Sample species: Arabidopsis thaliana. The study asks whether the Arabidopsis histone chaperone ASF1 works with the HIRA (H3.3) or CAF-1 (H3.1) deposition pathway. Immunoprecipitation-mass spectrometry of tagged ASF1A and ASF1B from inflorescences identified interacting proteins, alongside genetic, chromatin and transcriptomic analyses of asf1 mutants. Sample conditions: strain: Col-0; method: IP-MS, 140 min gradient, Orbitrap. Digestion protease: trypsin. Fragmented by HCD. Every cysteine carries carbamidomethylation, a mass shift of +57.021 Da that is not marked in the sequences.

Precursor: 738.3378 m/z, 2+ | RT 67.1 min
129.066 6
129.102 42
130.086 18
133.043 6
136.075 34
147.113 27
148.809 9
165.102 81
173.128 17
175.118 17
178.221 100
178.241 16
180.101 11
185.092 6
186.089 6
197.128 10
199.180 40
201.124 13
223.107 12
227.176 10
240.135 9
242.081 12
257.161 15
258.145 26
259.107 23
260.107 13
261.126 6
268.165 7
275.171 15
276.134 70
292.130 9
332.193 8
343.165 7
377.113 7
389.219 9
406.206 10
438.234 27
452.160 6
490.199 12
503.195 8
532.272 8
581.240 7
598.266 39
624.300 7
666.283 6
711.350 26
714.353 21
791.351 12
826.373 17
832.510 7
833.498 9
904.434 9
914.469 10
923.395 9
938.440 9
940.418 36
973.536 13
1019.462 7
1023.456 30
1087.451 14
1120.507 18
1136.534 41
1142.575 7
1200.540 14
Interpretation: FQLM(+15.99)NDLCYQK
ID confidence: low, 50%
Other candidates: FQLM(+15.99)NDICYQK [low, 50%]
Neutral mass: 1474.661 Da
Peaks accounted for under the best match: y1-H2O (129.102), y1-NH3 (130.086), immonium C(cam) (133.043), immonium Y (136.075), y1 (147.113), y2-H2O (257.161), y2-NH3 (258.145), b2-NH3 (259.107), y2 (275.171), b2 (276.134), M(+15.99)ND internal (377.113), b3 (389.219), y3 (438.234), CYQ internal (452.160), LM(+15.99)ND internal (490.199), NDLC internal (503.195), y4-NH3 (581.240), y4 (598.266), y5 (711.350), y6 (826.373), y7-NH3 (923.395), y7 (940.418), y8-CH4SO (1023.456), y8 (1087.451), y9-CH4SO (1136.534), y9 (1200.540)